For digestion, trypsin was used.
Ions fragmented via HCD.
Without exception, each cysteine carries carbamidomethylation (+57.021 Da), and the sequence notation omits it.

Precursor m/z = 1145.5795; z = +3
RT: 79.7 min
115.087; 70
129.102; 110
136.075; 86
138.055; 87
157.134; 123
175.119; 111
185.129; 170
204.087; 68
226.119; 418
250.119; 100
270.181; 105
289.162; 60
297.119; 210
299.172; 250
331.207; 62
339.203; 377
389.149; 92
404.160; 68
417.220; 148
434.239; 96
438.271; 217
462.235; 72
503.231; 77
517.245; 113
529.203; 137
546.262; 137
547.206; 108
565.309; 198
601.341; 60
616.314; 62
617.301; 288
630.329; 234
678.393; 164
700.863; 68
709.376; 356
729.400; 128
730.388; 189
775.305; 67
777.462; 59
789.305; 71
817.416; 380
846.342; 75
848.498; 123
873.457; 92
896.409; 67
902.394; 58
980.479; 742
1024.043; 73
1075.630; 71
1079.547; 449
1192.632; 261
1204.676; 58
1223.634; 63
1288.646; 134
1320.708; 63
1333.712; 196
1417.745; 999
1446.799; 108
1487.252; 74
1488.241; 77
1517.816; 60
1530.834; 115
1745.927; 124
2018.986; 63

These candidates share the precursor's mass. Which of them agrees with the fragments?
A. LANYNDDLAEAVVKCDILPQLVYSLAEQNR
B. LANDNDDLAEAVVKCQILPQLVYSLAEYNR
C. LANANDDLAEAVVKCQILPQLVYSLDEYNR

A. Looking at matched b and y ions, we get 19 for A, 4 for B and 5 for C.

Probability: 99%
Peaks accounted for: immonium Y = 136.075, a2 = 157.134, y1 = 175.119, b2 = 185.129, int PQ = 226.119, int AVV = 270.181, y2 = 289.162, b3 = 299.172, int LPQ = 339.203, int CDI = 389.149, int KCD = 404.160, y3 = 417.220, a4 = 434.239, int PQLV = 438.271, b4 = 462.235, int VKCD = 503.231, int KCDI = 517.245, y4 = 546.262, y5 = 617.301, y12-NH3^2+ = 700.863, y12^2+ = 709.376, y6 = 730.388, b7-NH3 = 789.305, y7 = 817.416, b16^2+ = 896.409, b8-NH3 = 902.394, y8 = 980.479, y17^2+ = 1024.043, y9 = 1079.547, y10 = 1192.632, y12 = 1417.745, y26^2+ = 1487.252, y13 = 1530.834